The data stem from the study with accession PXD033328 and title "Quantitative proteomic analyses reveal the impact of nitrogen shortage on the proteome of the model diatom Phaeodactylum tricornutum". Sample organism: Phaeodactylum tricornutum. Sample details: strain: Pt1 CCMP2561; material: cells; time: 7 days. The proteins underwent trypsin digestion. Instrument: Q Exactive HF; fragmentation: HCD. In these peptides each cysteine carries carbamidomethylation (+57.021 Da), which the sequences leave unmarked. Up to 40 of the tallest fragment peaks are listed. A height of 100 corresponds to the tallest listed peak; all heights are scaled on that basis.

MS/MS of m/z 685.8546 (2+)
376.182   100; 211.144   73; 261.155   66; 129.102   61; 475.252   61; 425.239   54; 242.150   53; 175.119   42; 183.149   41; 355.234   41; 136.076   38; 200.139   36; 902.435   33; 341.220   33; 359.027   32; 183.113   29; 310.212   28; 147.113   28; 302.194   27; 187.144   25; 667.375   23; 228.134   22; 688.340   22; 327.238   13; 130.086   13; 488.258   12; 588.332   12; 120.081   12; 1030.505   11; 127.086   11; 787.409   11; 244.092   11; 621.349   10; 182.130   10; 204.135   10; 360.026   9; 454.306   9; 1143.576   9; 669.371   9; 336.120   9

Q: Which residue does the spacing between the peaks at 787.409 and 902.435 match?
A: Observed 115.026, residue mass 115.027, matched to aspartate (D).

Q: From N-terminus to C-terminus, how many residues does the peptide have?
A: 13 residues in total.

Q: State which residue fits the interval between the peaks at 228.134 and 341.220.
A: Observed difference: 113.086. Matching residue: leucine or isoleucine (L/I). Residue mass: 113.084.

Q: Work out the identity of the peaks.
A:
ion	m/z
y(1)	175.119
a(2)	200.139
y(9)	902.435
b(3)	341.220
b(2)	228.134
y(7)	688.340
y(5)	488.258
y(8)	787.409
y(11)	1143.576

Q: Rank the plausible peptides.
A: QVLQDVAEAGQGR (99%)

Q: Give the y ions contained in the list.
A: y1, y5, y7, y8, y9 and y11.

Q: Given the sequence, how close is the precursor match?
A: Error in ppm: -0.3 (calculated m/z 685.8548).